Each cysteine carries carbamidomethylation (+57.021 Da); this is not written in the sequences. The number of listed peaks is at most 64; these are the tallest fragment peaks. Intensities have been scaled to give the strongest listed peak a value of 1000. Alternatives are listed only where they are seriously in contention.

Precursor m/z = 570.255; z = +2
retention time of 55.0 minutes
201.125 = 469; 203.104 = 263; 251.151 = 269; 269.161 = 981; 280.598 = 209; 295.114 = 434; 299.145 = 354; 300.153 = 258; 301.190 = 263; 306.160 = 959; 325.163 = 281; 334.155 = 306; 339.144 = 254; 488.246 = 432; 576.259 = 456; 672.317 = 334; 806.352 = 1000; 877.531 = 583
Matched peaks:
y2: 269.16
y4: 576.26
y6: 806.35
b2: 334.16
y2-H2O: 251.15
a2: 306.16
Top candidate: FWTECFHL [high]
PTMs: only the fixed ones; Molecular formula: C55H70N12O13S; Calculated mass: 1138.4906 Da; Cleavages seen: 3 of 7; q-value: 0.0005; Precursor neutral mass: 1138.495 Da; Residues whose order the peaks leave open: F1-W2, T3-E4, C5-F6, H7-L8

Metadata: Derived from Galleria mellonella. The sample: material: saliva; time: larva; medium: beeswax. Cleavage enzyme: trypsin. Measured on Q Exactive HF.